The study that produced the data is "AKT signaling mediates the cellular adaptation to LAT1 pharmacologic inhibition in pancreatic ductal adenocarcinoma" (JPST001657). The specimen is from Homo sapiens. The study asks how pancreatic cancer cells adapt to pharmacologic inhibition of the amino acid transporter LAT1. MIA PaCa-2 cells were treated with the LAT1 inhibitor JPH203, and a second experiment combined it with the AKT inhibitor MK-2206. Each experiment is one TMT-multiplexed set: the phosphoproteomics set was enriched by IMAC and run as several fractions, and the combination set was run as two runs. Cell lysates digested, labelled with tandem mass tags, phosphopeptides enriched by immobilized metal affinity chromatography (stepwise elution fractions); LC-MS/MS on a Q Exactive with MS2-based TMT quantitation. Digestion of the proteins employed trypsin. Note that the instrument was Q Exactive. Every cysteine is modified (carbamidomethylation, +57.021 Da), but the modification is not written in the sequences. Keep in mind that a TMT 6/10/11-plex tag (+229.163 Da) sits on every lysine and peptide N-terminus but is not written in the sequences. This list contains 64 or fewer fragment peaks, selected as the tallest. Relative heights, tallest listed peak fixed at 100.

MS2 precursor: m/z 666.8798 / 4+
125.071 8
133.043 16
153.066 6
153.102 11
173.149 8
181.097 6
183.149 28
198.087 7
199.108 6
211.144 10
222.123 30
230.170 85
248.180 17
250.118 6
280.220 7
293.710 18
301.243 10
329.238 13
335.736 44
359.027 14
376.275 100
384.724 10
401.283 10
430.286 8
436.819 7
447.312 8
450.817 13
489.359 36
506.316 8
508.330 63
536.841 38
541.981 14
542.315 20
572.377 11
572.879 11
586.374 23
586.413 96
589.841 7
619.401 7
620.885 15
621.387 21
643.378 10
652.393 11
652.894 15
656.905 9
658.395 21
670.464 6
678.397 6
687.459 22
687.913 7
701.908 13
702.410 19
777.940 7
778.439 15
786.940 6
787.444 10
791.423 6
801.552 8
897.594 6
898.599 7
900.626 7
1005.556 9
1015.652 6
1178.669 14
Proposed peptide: KLTVN(+0.98)GVCAST(+79.97)PPLTPIK
How sure: 0.80
Alternative assignments: none
Precursor neutral mass: 2663.490 Da
Peak identities: y1 at 376.28, y3 at 586.41, tag ion at 230.17, b5^2+ at 508.33, b6^2+ at 536.84, y2 at 489.36, int PL-CO at 183.15, b7^2+ at 586.37, y4 at 687.46, b9^2+ iso1 at 702.41, y3^2+ at 293.71, C(cam) immonium at 133.04, b4^2+ at 450.82, b9^2+ at 701.91, b3^2+ at 401.28, b11-H3PO4^2+ iso1 at 787.44, int PL at 211.14, b3 at 801.55, y6 iso1 at 898.60, b4 at 900.63, y6 at 897.59, int TP-H2O at 181.10, b11-H3PO4^2+ at 786.94, b5 at 1015.65, int TP at 199.11